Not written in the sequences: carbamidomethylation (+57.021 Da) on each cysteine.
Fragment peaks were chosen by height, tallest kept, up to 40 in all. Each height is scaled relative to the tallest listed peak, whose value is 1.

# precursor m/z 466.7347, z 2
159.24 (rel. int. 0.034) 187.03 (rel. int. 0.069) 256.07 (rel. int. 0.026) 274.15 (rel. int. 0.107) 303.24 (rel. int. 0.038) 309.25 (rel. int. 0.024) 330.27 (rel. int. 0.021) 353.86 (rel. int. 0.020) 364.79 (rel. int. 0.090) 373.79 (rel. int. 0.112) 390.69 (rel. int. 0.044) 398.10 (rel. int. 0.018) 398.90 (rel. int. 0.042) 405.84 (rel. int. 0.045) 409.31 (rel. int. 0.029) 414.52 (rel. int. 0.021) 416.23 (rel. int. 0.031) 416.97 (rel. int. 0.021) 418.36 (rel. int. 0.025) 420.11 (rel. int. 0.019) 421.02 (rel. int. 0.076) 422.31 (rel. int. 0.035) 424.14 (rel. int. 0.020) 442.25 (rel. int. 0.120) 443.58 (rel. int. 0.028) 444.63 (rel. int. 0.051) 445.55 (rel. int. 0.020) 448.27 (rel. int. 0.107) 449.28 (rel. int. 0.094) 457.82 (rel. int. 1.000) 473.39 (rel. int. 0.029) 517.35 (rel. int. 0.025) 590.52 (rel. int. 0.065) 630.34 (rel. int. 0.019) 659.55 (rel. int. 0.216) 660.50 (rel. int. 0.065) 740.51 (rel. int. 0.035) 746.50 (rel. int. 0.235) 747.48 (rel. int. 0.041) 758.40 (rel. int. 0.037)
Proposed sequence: DASWGLQR (near certain)
Modifications: none | Chemical formula: C40H61N13O13 | Theoretical neutral mass: 931.4512 Da | Backbone bonds with an ion: 7 of 7 | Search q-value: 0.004 | Protein match: Peptidase S8/S53 domain-containing protein (M408DRAFT_326957, A0A0C2XTY7) | Residues: 128-135 | Species: Serendipita vermifera | Residues the ladder does not order: none
Peak assignments:
ion	m/z
b2	187.03
b3-H2O	256.07
b3	274.15
y2	303.24
y5^2	330.27
y6-H2O^2	364.79
y6^2	373.79
y7^2	409.31
y3	416.23
b4-H2O	442.25
prec-H2O^2	457.82
y4	473.39
b5	517.35
b6	630.34
y5	659.55
y5 iso1	660.50
b7-H2O	740.51
y6	746.50
y6 iso1	747.48
b7	758.40

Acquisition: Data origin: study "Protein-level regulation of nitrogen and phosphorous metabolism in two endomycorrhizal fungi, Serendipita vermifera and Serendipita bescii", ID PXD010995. Species: Serendipita vermifera MAFF 305830. Experimental condition: method: 2D LC-MS/MS, LTQ Orbitrap. Proteolysis: trypsin. Fragment tolerance: 0.5 m/z.